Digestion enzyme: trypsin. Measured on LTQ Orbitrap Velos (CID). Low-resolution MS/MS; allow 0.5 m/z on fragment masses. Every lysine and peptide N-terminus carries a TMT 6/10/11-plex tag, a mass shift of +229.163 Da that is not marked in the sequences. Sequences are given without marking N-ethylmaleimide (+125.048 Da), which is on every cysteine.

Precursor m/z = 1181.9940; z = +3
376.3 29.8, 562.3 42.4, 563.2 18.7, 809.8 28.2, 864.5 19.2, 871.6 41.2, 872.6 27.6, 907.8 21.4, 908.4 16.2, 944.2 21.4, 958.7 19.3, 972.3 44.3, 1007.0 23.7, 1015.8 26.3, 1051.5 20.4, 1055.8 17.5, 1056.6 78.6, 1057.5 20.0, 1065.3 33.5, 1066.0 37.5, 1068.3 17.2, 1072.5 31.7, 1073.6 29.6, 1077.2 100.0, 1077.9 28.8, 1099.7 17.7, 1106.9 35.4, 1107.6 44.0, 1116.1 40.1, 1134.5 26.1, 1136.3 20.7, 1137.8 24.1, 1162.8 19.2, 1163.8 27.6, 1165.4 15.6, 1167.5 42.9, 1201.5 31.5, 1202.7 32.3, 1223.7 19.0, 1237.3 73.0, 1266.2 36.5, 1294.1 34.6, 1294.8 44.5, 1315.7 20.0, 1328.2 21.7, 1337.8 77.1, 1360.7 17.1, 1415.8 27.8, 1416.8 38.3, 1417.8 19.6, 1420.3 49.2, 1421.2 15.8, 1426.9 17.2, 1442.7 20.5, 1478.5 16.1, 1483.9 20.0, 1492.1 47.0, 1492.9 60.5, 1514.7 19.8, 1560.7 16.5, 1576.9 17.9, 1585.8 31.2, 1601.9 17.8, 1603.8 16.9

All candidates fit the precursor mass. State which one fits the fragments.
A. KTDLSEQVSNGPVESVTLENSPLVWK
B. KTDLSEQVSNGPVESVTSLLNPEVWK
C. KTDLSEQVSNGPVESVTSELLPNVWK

Which one? A, KTDLSEQVSNGPVESVTLENSPLVWK. Totals of matched b and y ions: 19 for A, 14 for B and 16 for C.

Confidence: 99%
Ion assignments:
b24^2+: 1492.1
b14^2+: 972.3
y2: 562.3
y5: 871.6
b17^2+: 1116.1
b20^2+: 1294.1
b16^2+: 1065.3
y7: 1072.5
y8: 1201.5
y1: 376.3
b11^2+: 809.8
y10: 1415.8
y5 isotope: 872.6
b15^2+: 1015.8
b21-H2O^2+: 1328.2
b13^2+: 907.8
b23^2+: 1442.7
y6: 958.7
y2 isotope: 563.2
y12: 1601.9
b10: 1560.7